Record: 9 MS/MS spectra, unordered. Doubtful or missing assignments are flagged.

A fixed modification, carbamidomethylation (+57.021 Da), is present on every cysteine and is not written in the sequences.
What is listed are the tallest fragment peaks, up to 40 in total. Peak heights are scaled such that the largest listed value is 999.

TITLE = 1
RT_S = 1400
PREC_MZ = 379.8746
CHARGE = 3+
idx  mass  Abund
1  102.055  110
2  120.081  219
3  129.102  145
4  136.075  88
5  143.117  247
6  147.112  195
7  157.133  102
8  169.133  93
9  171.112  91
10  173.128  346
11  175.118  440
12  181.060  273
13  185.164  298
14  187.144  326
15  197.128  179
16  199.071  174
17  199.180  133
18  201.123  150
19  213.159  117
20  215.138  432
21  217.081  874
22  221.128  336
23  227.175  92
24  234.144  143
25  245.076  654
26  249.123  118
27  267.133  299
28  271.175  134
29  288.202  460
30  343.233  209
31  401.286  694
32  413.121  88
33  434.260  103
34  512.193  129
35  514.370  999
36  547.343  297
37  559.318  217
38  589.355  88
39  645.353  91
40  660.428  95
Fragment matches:
* 147.112 = y1 +K
* 343.233 = y3 +PV
* 413.121 = b3 +HCD
* 512.193 = b4 +V
* 129.102 = y1-H2O
ID: HCDVLAVPVK
Assignment confidence: 90%
Precursor mass error: +0.7 ppm; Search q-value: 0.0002; Organism: Homo sapiens; Residues the ladder does not order: H1-D3, L5-V7, P8-V9

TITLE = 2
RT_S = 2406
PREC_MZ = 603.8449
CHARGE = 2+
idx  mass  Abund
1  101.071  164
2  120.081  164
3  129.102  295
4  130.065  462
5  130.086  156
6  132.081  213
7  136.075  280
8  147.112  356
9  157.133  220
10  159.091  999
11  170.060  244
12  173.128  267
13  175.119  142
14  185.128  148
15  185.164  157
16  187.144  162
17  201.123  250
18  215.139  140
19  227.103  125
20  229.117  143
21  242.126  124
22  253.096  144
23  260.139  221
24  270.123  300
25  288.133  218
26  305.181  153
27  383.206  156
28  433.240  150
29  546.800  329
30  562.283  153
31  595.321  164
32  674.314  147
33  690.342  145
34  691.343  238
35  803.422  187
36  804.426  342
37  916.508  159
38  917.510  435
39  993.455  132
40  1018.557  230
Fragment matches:
* 175.119 = y1 +R
* 595.321 = y5
* 383.206 = y3-H2O
* 917.510 = b9-H2O
* 101.071 = a1
ID: QLTVGLPPEPR
Assignment confidence: 60%
Also possible: IPEQTYITLK via the M+1 peak, 5%
Different peptides fit this precursor.

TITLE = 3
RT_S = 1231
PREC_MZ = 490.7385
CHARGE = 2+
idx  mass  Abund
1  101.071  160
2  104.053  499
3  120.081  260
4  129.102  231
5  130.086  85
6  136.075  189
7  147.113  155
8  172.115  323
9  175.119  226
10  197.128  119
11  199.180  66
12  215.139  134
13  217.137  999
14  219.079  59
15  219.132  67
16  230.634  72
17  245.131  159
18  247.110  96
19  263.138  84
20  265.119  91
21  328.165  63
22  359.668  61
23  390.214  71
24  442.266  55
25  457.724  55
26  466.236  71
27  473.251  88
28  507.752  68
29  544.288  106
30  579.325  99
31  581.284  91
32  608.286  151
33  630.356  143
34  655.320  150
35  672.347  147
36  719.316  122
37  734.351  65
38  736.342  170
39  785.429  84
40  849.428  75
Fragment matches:
* 147.113 = y1 +K
* 390.214 = y3 +GW
* 608.286 = y5 +AM[Oxidation]
* 736.342 = y6 +Q
* 849.428 = y7 +L
* 245.131 = b2 +ML
* 129.102 = y1-H2O
* 130.086 = y1-NH3
* 473.251 = y4-CH4SO
* 544.288 = y5-CH4SO
* 672.347 = y6-CH4SO
* 719.316 = y6-NH3
* 785.429 = y7-CH4SO
* 217.137 = a2
* 219.079 = internal AM[Oxidation]
* 101.071 = imm Q
* 104.053 = imm M
ID: MLQAM[Oxidation]GWK
Assignment confidence: 99%
Precursor mass error: +0.5 ppm; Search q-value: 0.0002; Organism: Homo sapiens; Residues the ladder does not order: A4-M5, G6-W7

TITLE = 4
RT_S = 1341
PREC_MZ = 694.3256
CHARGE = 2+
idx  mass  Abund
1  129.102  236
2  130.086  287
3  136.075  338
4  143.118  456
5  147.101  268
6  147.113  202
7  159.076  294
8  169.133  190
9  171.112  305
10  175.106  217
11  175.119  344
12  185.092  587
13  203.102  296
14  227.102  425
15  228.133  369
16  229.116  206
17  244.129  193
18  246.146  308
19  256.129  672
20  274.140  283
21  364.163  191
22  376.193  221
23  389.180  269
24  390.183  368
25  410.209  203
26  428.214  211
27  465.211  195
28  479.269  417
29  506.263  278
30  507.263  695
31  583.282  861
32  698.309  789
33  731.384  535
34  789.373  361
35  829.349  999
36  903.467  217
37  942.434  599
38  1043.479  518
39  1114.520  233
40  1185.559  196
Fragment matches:
* 147.113 = y1 +K
* 942.434 = y7
* 171.112 = b2 +GI
* 129.102 = y1-H2O
* 130.086 = y1-NH3
* 428.214 = b5-H2O
* 143.118 = a2
* 136.075 = imm Y
ID: GITSSEEYTLCK
Assignment confidence: 90%
Precursor mass error: +2.1 ppm; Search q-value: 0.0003; Organism: Homo sapiens; Residues the ladder does not order: G1-I2, T3-S5, E6-C11

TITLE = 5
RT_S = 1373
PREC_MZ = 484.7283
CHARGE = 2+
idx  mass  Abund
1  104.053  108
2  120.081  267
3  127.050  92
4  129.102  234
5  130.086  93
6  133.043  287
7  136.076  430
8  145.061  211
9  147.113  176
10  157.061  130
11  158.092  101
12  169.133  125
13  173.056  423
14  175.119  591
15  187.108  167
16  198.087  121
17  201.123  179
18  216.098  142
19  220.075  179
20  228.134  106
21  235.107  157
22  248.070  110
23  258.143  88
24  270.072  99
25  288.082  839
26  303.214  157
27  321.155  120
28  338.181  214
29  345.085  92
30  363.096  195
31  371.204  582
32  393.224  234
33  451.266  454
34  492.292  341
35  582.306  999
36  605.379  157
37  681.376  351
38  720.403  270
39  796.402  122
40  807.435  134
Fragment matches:
* 175.119 = y1 +R
* 338.181 = y2 +Y
* 451.266 = y3 +L
* 582.306 = y4 +M
* 681.376 = y5 +V
* 796.402 = y6 +D
* 173.056 = b2 +DG
* 288.082 = b3 +D
* 158.092 = y1-NH3
* 321.155 = y2-NH3
* 270.072 = b3-H2O
* 145.061 = a2
* 104.053 = imm M
* 136.076 = imm Y
ID: DGDVMLYR
Assignment confidence: 99%
Precursor mass error: -1.3 ppm; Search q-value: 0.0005; Organism: Homo sapiens; Residues the ladder does not order: D1-G2

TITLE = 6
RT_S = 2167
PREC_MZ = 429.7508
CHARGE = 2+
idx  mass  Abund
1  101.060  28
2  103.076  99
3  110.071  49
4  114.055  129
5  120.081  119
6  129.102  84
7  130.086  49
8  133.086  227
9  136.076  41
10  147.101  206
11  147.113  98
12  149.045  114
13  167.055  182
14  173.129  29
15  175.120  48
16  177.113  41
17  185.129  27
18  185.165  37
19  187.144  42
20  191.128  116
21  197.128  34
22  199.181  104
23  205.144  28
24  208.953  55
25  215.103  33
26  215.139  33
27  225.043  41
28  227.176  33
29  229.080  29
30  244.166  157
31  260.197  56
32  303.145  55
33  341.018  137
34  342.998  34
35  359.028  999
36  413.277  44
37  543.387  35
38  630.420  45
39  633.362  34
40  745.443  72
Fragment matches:
* 147.113 = y1 +K
* 260.197 = y2 +L
* 543.387 = y5 +GLL
* 630.420 = y6 +S
* 745.443 = y7 +D
* 114.055 = b1 +[Acetyl]-A
* 229.080 = b2 +D
* 129.102 = y1-H2O
* 130.086 = y1-NH3
ID: [Acetyl]-ADSGLLLK
Assignment confidence: 90%
Precursor mass error: +1.4 ppm; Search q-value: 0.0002; Organism: Homo sapiens; Residues the ladder does not order: G4-L6

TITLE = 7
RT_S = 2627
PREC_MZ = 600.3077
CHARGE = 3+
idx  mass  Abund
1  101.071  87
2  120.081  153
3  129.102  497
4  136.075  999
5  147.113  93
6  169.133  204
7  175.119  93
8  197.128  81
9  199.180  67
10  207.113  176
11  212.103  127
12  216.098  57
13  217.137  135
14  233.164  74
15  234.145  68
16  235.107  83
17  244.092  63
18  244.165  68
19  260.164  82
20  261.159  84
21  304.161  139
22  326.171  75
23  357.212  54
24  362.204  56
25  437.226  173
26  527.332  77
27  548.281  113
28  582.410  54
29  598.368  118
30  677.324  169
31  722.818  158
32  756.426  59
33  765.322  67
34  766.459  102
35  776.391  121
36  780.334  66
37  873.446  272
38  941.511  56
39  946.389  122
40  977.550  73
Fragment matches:
* 175.119 = y1 +R
* 527.332 = y5
* 598.368 = y6 +A
* 766.459 = y8 +PA
* 977.550 = y10 +PN
* 235.107 = b2 +SF
* 207.113 = a2
* 101.071 = imm Q
* 120.081 = imm F
ID: SFDSASQVPNPAAAAIPR
Assignment confidence: 90%
Precursor mass error: +0.2 ppm; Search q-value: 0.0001; Organism: Homo sapiens; Residues the ladder does not order: S1-F2, D3-V8, P9-N10, P11-A12, A14-P17

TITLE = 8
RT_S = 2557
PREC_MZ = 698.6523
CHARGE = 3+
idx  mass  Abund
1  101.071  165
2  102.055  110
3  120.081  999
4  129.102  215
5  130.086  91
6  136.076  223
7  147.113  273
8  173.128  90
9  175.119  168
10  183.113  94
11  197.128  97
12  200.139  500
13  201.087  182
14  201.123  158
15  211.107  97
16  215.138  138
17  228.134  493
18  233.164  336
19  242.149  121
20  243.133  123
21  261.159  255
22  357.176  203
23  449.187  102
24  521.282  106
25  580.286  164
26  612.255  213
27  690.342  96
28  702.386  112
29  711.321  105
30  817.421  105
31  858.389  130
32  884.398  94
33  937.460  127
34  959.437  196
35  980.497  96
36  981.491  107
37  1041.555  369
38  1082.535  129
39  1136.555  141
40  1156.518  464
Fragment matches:
* 147.113 = y1 +K
* 884.398 = y7
* 228.134 = b2 +NL
* 580.286 = b5 +THN
* 129.102 = y1-H2O
* 130.086 = y1-NH3
* 211.107 = b2-NH3
* 959.437 = b9-NH3
* 200.139 = a2
* 101.071 = imm Q
* 120.081 = imm F
ID: NLTHNPPSDFSFQNM[Oxidation]NSK
Assignment confidence: 60%

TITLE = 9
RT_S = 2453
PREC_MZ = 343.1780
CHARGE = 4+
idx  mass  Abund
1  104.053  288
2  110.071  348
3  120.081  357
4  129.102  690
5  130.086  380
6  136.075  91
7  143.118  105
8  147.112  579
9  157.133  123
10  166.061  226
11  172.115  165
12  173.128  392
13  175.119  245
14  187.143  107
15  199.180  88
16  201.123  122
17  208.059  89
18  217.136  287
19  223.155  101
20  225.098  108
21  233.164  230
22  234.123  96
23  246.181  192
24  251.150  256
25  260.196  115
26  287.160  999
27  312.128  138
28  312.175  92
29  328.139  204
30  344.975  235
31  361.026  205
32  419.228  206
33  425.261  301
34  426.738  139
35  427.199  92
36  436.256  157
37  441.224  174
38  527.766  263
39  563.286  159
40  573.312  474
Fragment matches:
* 147.112 = y1 +K
* 246.181 = y2 +V
* 426.738 = y7 2+
* 527.766 = y9 2+ +SD
* 563.286 = y10 2+ +A
* 129.102 = y1-H2O
* 130.086 = y1-NH3
* 217.136 = a2
* 104.053 = imm M
* 110.071 = imm H
ID: MIASDSHRPEVK
Assignment confidence: 90%
Precursor mass error: +0.7 ppm; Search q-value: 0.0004; Organism: Homo sapiens; Residues the ladder does not order: M1-I2, S4-D5, S6-E10

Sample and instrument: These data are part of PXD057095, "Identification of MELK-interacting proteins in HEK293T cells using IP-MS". The specimen is from Homo sapiens. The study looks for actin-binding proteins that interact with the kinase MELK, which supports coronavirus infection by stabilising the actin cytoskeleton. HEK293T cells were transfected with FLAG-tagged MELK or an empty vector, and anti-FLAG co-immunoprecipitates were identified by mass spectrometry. Conditions of this sample: strain: HEK293T; material: cell lysate; extract: anti-FLAG immunoprecipitate, 3×FLAG peptide eluate; time: 48 h after transfection. enzyme=trypsin. Instrument and fragmentation method: Q Exactive HF, HCD.